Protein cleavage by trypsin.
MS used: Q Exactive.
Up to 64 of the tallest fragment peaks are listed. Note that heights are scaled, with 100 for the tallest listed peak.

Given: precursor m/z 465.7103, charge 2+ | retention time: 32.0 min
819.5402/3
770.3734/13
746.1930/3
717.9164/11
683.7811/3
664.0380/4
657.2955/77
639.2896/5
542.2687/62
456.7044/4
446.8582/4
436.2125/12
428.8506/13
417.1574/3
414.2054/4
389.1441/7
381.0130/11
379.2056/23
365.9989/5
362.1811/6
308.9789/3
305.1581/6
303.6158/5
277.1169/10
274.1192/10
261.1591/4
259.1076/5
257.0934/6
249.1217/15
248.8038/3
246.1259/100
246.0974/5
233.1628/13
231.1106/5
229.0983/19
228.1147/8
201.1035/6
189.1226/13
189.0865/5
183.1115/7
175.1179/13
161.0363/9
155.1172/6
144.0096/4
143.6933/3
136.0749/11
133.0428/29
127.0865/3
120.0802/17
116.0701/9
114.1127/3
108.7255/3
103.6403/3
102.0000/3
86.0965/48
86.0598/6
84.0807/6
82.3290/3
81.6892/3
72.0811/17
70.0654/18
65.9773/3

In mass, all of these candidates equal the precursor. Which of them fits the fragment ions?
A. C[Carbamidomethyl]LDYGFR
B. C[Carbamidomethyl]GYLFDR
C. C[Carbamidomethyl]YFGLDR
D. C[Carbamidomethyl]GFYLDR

C[Carbamidomethyl]LDYGFR, listed as A. For the b and y ions, the match counts are 7 for A, 2 for B, 2 for C and 2 for D.

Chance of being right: 0.98
Annotated peaks: 246.1259 [a2] | 657.2955 [y5] | 542.2687 [y4] | 86.0965 [imm. L/I] | 133.0428 [a1] | 379.2056 [y3] | 120.0802 [imm. F] | 175.1179 [y1] | 770.3734 [y6] | 136.0749 [imm. Y] | 274.1192 [b2] | 389.1441 [b3] | 305.1581 [y2-NH3] | 362.1811 [y3-NH3] | 639.2896 [y5-H2O] | 456.7044 [precursor-H2O²⁺]